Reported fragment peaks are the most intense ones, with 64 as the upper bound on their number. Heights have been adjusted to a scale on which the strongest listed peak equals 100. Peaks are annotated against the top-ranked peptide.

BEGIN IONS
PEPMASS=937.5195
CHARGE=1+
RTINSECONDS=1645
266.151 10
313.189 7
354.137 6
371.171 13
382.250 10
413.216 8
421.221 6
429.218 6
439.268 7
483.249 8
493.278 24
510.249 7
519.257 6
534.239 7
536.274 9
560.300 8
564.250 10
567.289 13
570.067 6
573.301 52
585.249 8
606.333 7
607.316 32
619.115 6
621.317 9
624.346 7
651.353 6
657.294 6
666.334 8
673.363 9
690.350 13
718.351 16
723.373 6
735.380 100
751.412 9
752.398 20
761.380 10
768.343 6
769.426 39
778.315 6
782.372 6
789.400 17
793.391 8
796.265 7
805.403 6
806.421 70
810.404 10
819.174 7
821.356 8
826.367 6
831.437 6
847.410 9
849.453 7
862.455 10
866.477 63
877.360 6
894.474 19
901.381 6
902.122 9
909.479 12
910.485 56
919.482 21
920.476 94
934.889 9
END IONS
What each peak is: 266.151 = b3; 313.189 = y3-H2O; 371.171 = int(QNQ); 493.278 = b5; 567.289 = int(PVQNQ); 573.301 = y5; 607.316 = b6; 718.351 = b7-NH3; 735.380 = b7; 752.398 = y7-NH3; 769.426 = y7; 789.400 = b8-NH3; 806.421 = b8; 849.453 = y8-NH3; 866.477 = y8
Leading candidate: APPVQNQAL
ID confidence: secure, 99%
Molecular formula: C41H68N12O13 | Calculated mass: 936.5029 Da | Error: +10.0 ppm | Bonds covered: 8 of 8 | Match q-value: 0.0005 | Taxon: Homo sapiens | Measured neutral mass: 936.512 Da

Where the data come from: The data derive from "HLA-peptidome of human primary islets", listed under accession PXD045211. Sample source (organism): Homo sapiens. No protease was added before measurement. Measurements were performed with timsTOF SCP as the instrument.